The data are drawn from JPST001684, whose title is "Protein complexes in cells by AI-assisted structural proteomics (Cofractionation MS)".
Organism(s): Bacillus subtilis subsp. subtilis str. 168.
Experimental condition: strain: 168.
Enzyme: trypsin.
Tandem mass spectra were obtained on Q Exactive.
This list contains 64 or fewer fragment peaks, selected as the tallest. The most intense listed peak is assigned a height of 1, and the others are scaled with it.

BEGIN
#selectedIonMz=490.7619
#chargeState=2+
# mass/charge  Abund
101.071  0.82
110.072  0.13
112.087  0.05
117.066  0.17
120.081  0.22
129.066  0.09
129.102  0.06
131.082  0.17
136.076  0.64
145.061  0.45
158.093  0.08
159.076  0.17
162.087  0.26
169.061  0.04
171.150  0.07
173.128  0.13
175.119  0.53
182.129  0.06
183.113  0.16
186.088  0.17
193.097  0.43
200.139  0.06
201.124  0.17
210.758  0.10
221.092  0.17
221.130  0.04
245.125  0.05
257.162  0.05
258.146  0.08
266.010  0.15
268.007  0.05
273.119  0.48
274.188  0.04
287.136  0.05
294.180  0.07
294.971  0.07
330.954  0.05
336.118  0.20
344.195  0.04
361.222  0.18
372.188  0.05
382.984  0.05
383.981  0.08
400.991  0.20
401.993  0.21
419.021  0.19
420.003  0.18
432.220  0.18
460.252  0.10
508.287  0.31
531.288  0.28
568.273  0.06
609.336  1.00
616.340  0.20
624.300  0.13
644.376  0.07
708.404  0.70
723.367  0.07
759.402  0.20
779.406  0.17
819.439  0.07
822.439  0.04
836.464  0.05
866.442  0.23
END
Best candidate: SGQVTFSVR
ID confidence: 99%
Chemical formula: C42H69N13O14
Calculated mass: 979.5087 Da
Mass error: +0.6 ppm
Share of listed intensity explained: 45%
Bonds covered: 7 of 8
Protein match: Protein YloV (yloV, O34751)
Location: 451-459
Protein's organism: Bacillus subtilis
Peak annotations:
ion	m/z
imm. Q	101.071
imm. R-NH3	112.087
a2	117.066
imm. F	120.081
b2	145.061
y1-NH3	158.093
y1	175.119
a3	245.125
y2-NH3	257.162
b3	273.119
y2	274.188
y3-NH3	344.195
y3	361.222
b4	372.188
y4	508.287
y5	609.336
y6	708.404
y7-NH3	819.439
y7	836.464